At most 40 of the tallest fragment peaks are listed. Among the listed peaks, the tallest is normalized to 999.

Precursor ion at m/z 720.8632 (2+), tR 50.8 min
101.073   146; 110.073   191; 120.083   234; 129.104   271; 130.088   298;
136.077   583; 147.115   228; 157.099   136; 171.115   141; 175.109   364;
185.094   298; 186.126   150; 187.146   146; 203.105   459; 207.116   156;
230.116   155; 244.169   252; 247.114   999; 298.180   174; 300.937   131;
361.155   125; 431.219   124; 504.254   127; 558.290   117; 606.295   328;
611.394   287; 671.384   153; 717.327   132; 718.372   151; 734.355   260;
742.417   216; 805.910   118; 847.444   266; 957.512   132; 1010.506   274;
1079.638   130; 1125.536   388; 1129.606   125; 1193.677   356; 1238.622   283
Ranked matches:
1. TTLDYLQGSWEK: confident
Mods: none
Formula: C65H97N15O22
Intensity explained: 51%
Bonds covered: 7 of 11
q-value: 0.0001
Measured neutral mass: 1439.712 Da
Peak assignments: 101.073 imm Q, 129.104 y(1)-H2O, 130.088 y(1)-NH3, 136.077 imm Y, 147.115 y(1), 175.109 a(2), 185.094 b(2)-H2O, 203.105 b(2), 298.180 b(3)-H2O, 431.219 b(4), 606.295 y(5), 717.327 y(6)-NH3, 734.355 y(6), 847.444 y(7), 1010.506 y(8), 1125.536 y(9), 1238.622 y(10)
Likely also present: AGTMTTVHAYTASQALQDAPK (3+), giving 230.116 b(3), 244.169 y(2), 671.384 y(6), 742.417 y(7), 957.512 y(9), 1129.606 y(11)

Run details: The sample: material: bacterial cells; medium: meat simulation medium; time: exponential growth phase. Proteolysis was carried out with trypsin. Tandem mass spectra were obtained on Q Exactive HF-X by means of HCD fragmentation.